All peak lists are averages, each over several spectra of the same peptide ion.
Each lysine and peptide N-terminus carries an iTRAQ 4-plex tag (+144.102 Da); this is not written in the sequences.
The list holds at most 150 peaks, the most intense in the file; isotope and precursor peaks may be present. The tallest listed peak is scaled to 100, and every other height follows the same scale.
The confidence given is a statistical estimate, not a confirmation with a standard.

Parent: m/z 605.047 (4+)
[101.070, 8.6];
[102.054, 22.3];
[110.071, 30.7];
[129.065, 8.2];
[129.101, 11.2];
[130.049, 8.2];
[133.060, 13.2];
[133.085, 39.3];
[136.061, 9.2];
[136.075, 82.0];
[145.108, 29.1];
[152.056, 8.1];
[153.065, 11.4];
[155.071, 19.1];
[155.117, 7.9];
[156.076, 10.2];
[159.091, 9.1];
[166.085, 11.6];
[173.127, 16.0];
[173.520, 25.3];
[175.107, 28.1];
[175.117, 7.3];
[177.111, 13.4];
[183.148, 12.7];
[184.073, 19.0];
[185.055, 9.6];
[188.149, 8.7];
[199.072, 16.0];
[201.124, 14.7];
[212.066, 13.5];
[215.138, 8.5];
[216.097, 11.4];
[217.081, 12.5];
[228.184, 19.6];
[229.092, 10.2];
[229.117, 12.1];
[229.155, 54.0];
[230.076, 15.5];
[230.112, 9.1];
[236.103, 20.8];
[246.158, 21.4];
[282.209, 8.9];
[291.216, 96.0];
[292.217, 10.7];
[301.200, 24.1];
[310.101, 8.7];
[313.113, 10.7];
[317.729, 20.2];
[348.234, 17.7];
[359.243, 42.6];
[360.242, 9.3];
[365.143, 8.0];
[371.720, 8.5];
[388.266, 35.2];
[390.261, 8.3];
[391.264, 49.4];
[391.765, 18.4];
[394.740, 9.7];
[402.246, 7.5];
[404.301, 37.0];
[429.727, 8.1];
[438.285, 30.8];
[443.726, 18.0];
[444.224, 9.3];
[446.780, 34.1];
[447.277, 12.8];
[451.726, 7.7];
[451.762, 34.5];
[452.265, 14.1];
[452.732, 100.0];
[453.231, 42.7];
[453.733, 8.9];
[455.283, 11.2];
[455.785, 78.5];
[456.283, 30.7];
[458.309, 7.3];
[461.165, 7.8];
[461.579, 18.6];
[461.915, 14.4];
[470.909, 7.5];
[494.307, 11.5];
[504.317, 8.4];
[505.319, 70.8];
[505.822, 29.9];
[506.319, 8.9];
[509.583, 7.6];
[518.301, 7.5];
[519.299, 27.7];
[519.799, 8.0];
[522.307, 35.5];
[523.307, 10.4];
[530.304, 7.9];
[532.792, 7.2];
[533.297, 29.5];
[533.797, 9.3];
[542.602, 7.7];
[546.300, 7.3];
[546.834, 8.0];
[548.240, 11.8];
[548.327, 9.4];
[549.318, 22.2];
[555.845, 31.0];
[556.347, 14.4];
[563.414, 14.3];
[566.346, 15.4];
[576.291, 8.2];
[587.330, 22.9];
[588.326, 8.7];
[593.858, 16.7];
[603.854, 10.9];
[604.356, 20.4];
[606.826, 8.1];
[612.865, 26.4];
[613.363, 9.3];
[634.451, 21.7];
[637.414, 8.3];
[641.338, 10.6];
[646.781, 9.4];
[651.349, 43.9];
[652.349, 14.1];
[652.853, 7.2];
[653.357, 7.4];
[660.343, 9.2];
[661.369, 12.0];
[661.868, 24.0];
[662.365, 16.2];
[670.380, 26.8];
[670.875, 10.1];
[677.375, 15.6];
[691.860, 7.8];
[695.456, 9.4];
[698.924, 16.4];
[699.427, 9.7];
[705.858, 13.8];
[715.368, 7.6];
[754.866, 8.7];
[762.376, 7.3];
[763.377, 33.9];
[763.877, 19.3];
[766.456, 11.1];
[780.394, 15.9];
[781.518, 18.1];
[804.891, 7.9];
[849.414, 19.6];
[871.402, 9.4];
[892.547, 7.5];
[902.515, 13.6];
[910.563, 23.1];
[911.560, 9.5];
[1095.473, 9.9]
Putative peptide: TIYEES[Phospho]MDNTVEFAKK (0.99)
Mods: phosphorylation on S6; Molecular formula: C95[13C]9H166N22[15N]3O36PS; Calculated monoisotopic mass: 2416.1599 Da
Labelled peaks:
- 102.054: immonium E
- 136.075: immonium Y
- 145.108: cleaved tag
- 246.158: b1
- 282.209: y2^2
- 291.216: y1
- 292.217: y1 isotope
- 317.729: y3^2
- 359.243: b2
- 360.242: b2 isotope
- 391.264: y4^2
- 391.765: y4^2 isotope
- 446.780: y5-H2O^2
- 447.277: y5-H2O^2 isotope
- 455.785: y5^2
- 456.283: y5^2 isotope
- 494.307: a3
- 505.319: y6^2
- 505.822: y6^2 isotope
- 506.319: y6^2 2nd isotope
- 522.307: b3
- 523.307: b3 isotope
- 546.834: y7-H2O^2
- 555.845: y7^2
- 556.347: y7^2 isotope
- 563.414: y2
- 612.865: y8^2
- 613.363: y8^2 isotope
- 634.451: y3
- 651.349: b4
- 652.349: b4 isotope
- 653.357: b4 2nd isotope
- 661.369: y9-H2O^2
- 661.868: y9-NH3^2
- 662.365: y9-NH3^2 isotope
- 670.380: y9^2
- 670.875: y9^2 isotope
- 762.376: b5-H2O
- 780.394: b5
- 781.518: y4
- 849.414: b6-H3PO4
- 892.547: y5-H2O
- 910.563: y5
- 911.560: y5 isotope
- 1095.473: b8-H3PO4

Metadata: The sample material stems from Plasmodium falciparum. Precursor fragmentation: HCD.